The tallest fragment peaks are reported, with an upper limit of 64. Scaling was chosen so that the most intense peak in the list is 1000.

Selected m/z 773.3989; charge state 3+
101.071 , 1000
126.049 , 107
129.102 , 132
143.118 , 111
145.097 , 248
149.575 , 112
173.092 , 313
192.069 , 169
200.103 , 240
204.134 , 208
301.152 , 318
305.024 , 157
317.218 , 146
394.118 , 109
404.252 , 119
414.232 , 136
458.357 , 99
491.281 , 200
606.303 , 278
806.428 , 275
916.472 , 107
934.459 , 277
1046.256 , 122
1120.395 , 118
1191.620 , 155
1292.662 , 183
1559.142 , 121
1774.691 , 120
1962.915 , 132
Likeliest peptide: TAQLADGAAQVTSGIQSLDSSLGK [0.90]
Modifications: none; Calculated monoisotopic mass: 2317.1761 Da; Intensity explained: 70%; Bond coverage: 11 of 23; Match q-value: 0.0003; Protein match: Uncharacterized protein YhgE (yhgE, P32399); Residues: 222-245; Measured neutral mass: 2317.175 Da; Order not shown by the fragments: T1-A2, A5-V11, S13-Q16, S17-L18, G23-K24
Matched peaks:
101.071 , 1000 = imm. Q
126.049 , 107 = unassigned
129.102 , 132 = y1-18
143.118 , 111 = unassigned
145.097 , 248 = a2
149.575 , 112 = unassigned
173.092 , 313 = b2
192.069 , 169 = unassigned
200.103 , 240 = AQ internal
204.134 , 208 = y2
301.152 , 318 = b3
305.024 , 157 = unassigned
317.218 , 146 = y3
394.118 , 109 = unassigned
404.252 , 119 = y4
414.232 , 136 = b4
458.357 , 99 = unassigned
491.281 , 200 = y5
606.303 , 278 = y6
806.428 , 275 = y8
916.472 , 107 = y9-18
934.459 , 277 = unassigned
1046.256 , 122 = unassigned
1120.395 , 118 = unassigned
1191.620 , 155 = y12
1292.662 , 183 = y13
1559.142 , 121 = unassigned
1774.691 , 120 = unassigned
1962.915 , 132 = unassigned

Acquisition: The material is from Bacillus subtilis subsp. subtilis str. 168. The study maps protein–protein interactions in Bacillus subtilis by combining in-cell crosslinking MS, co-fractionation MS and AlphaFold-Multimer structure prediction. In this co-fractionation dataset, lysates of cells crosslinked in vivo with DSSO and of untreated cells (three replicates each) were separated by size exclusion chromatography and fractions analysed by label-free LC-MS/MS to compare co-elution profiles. Recorded for this sample: strain: 168. Proteolytic enzyme: trypsin. Spectra were acquired on Q Exactive.